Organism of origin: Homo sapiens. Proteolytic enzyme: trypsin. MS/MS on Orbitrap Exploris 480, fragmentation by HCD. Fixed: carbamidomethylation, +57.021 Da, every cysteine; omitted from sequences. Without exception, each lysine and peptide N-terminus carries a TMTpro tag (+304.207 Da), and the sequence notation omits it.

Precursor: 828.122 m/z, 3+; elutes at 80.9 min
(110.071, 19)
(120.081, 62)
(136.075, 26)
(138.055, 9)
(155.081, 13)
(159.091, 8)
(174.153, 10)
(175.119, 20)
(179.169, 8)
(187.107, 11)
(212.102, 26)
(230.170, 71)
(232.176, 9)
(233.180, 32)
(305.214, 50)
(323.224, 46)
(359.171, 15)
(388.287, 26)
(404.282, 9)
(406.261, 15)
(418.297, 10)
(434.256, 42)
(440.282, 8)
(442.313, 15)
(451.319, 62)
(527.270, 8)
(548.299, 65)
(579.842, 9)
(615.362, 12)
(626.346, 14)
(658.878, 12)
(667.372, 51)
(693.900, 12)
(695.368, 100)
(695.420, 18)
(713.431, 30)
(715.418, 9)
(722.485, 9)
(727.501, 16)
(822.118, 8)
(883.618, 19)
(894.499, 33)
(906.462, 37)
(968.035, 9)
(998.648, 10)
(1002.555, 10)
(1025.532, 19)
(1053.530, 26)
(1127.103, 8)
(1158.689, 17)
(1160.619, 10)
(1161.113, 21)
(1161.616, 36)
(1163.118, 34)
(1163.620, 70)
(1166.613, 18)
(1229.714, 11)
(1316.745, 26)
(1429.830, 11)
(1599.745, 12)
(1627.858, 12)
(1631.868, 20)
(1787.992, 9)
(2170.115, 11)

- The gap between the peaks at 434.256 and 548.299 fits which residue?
  The interval measures 114.043 and matches asparagine (N), residue mass 114.043.

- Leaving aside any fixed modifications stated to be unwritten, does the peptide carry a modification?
  None.

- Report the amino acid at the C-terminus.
  Lysine [K].

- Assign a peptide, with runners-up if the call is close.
  ENFPNFLSACDKK (confident)

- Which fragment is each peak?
  120.08 immonium F | 212.10 PN internal | 305.21 whole tag | 359.17 NFP internal | 406.26 a1 | 434.26 b1 | 442.31 y2++ | 451.32 y1 | 548.30 b2 | 579.84 y4++ | 615.36 y5++ | 658.88 y6++ | 667.37 a3 | 695.37 b3 | 715.42 y7++ | 822.12 prec-H2O+++ | 883.62 y2 | 894.50 y10++ | 906.46 b5 | 968.04 y11++ | 998.65 y3 | 1025.53 a6 | 1053.53 b6 | 1166.61 b7 | 1229.71 y5 | 1316.75 y6 | 1429.83 y7 | 1599.75 b11 | 1787.99 y10

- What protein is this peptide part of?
  Protein S100-A7A (S100A7A, Q86SG5), residues 38 to 50; number of other genes with the same peptide: 1.

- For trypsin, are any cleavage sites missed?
  1; cleavage was missed after K12.

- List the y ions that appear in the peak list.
  y1, y2, y3, y4, y5, y6, y7, y10 and y11.